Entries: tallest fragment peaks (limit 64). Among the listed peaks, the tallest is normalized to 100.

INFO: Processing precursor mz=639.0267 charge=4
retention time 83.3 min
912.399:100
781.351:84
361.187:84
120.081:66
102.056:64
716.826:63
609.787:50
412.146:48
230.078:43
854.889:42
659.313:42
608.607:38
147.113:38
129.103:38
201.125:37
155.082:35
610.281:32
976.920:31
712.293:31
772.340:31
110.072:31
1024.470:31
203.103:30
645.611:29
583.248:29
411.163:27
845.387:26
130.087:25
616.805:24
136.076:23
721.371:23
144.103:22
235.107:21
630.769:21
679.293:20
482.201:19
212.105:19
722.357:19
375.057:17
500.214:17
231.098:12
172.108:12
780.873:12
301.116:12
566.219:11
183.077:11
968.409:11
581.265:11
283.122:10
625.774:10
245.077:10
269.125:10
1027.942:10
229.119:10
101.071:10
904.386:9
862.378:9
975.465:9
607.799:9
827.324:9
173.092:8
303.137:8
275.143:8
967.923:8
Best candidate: QAGGDATEN[+0.9840]FEDVGHSTDAREMSK
Chance of being right: 99%
Other candidates: n/a
Mods: deamidation on N9 | Calculated monoisotopic mass: 2552.0721 Da | Precursor error: +2.2 ppm | Cleavages seen: 12 of 23 | From protein: Cytochrome b5 (CYB5A, P00167) | Location: 54-77 | Residues the ladder does not order: Q1-A6, S16-D18, A19-S23
Peak annotations:
| m/z | ion |
|---|---|
| 101.07 | a1 |
| 102.06 | imm(E) |
| 110.07 | imm(H) |
| 120.08 | imm(F) |
| 129.10 | y1-H2O |
| 130.09 | y1-NH3 |
| 147.11 | y1 |
| 155.08 | internal AT-H2O |
| 172.11 | a2 |
| 173.09 | internal AT |
| 183.08 | b2-NH3 |
| 203.10 | internal TE-CO |
| 230.08 | internal GGD |
| 231.10 | internal TE |
| 245.08 | internal EN[+0.9840] |
| 301.12 | internal AGGD |
| 361.19 | y6^2+ |
| 411.16 | b5-H2O |
| 412.15 | b5-NH3 |
| 482.20 | b6-H2O |
| 500.21 | b6 |
| 581.27 | y10^2+ |
| 583.25 | b7-H2O |
| 608.61 | y16^3+ |
| 609.79 | y11^2+ |
| 659.31 | y12^2+ |
| 712.29 | b8-H2O |
| 716.83 | y13^2+ |
| 721.37 | y6 |
| 772.34 | y14-H2O^2+ |
| 781.35 | y14^2+ |
| 827.32 | b9-H2O |
| 854.89 | y15^2+ |
| 912.40 | y16^2+ |
| 967.92 | y17-H2O^2+ |
| 968.41 | y17-NH3^2+ |
| 976.92 | y17^2+ |
| 1024.47 | y9 |

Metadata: Sample species: Homo sapiens. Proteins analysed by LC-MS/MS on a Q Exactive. Experimental condition: method: Q Exactive, LC-MS/MS. Fragmentation | HCD.